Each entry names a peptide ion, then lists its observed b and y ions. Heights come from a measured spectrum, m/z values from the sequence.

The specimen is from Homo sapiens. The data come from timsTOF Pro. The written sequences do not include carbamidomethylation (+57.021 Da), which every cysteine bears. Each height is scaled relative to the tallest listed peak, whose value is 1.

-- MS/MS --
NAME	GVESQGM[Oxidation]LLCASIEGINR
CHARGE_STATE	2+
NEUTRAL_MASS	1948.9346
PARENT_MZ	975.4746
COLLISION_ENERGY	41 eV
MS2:
286.14	0.638 = b3;
289.16	0.829 = y2;
373.17	0.657 = b4;
402.25	0.428 = y3;
459.27	0.543 = y4;
501.23	0.448 = b5;
558.25	0.933 = b6;
588.31	0.914 = y5;
701.39	0.943 = y6;
705.29	0.276 = b7;
788.43	0.924 = y7;
818.37	0.600 = b8;
859.46	1.000 = y8;
931.46	0.095 = b9;
1019.49	0.476 = y9;
1091.49	0.295 = b10;
1132.58	0.505 = y10;
1162.52	0.286 = b11;
1245.66	0.114 = y11;
1362.64	0.219 = b13;
1392.70	0.105 = y12;
1449.72	0.609 = y13;
1491.68	0.419 = b14;
1548.70	0.105 = b15

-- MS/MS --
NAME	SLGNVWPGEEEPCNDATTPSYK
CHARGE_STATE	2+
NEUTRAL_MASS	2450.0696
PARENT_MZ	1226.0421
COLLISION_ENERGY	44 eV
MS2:
310.18	0.588 = y2;
372.19	1.000 = b4;
471.26	0.382 = b5;
494.26	0.902 = y4;
595.31	0.098 = y5;
657.34	0.667 = b6;
696.36	0.108 = y6;
754.39	0.441 = b7;
811.41	0.422 = b8;
996.46	0.412 = y9;
1069.49	0.235 = b10;
1156.49	0.108 = y10;
1198.54	0.216 = b11;
1382.59	0.608 = y12;
1511.63	0.206 = y13;
1640.67	0.559 = y14;
1697.70	0.471 = y15

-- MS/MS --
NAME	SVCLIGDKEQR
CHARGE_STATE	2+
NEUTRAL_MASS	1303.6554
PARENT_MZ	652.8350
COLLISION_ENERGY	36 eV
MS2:
303.18	0.116 = y2;
347.14	0.505 = b3;
432.22	0.093 = y3;
460.22	0.158 = b4;
560.32	0.320 = y4;
573.31	0.070 = b5;
630.33	0.040 = b6;
675.34	0.169 = y5;
732.36	1.000 = y6;
745.35	0.016 = b7;
845.45	0.533 = y7;
958.53	0.156 = y8;
1002.49	0.032 = b9;
1118.56	0.186 = y9

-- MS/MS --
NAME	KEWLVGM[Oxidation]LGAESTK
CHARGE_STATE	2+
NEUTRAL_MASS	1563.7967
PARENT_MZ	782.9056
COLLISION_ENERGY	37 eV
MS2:
248.16	0.546 = y2;
258.14	0.454 = b2;
335.19	0.281 = y3;
444.22	1.000 = b3;
464.24	0.335 = y4;
535.27	0.222 = y5;
557.31	0.487 = b4;
592.29	0.584 = y6;
656.38	0.794 = b5;
705.38	0.270 = y7;
713.40	0.130 = b6;
852.41	0.351 = y8;
860.43	0.373 = b7;
909.43	0.692 = y9;
973.52	0.292 = b8;
1008.50	0.281 = y10;
1030.54	0.195 = b9;
1101.58	0.319 = b10;
1121.59	0.303 = y11;
1230.62	0.319 = b11;
1307.67	0.130 = y12;
1418.70	0.189 = b13;
1436.71	0.211 = y13

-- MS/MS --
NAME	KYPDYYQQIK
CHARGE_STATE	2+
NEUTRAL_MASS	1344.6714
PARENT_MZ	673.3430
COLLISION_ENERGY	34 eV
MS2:
292.17	0.937 = b2;
504.25	0.595 = b4;
516.31	0.478 = y4;
679.38	0.514 = y5;
830.37	0.406 = b6;
842.44	0.432 = y6;
957.47	0.090 = y7;
958.43	0.306 = b7;
1054.52	1.000 = y8;
1086.49	0.406 = b8;
1217.58	0.532 = y9

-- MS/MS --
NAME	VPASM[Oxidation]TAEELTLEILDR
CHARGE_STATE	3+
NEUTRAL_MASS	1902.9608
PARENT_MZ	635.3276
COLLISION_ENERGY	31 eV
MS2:
355.20	1.000 = b4;
403.23	0.608 = y3;
516.31	0.467 = y4;
645.36	0.100 = y5;
651.35	0.200 = y11++;
674.32	0.483 = b7;
758.44	0.525 = y6;
803.36	0.442 = b8;
859.49	0.683 = y7;
902.95	0.117 = y16++;
932.40	0.592 = b9;
972.57	0.342 = y8;
1146.53	0.433 = b11;
1388.66	0.133 = b13